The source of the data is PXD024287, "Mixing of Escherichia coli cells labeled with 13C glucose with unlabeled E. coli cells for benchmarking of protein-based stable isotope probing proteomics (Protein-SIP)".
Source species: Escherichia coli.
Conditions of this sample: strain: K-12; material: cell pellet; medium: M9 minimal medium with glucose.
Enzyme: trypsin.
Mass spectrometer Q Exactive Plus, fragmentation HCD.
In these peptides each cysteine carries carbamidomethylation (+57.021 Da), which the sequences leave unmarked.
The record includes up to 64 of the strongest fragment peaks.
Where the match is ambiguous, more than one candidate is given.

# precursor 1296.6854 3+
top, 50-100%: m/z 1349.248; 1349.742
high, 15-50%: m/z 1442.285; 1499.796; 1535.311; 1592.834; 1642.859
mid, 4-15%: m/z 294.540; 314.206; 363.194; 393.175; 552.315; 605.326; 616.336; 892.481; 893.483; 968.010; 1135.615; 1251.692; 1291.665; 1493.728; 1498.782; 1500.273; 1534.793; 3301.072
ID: LVTYQTDANGQPVNQILVEAATDIAKELYLGAVVDR - low
Peak identities: 314.206 -> b_3; 393.175 -> TYQ internal; 552.315 -> PVNQI internal; 605.326 -> b_5; 616.336 -> y_6; 892.481 -> y_8; 893.483 -> y_8 M+1; 1349.248 -> y_25++; 1349.742 -> y_25++ M+1; 1498.782 -> b_28++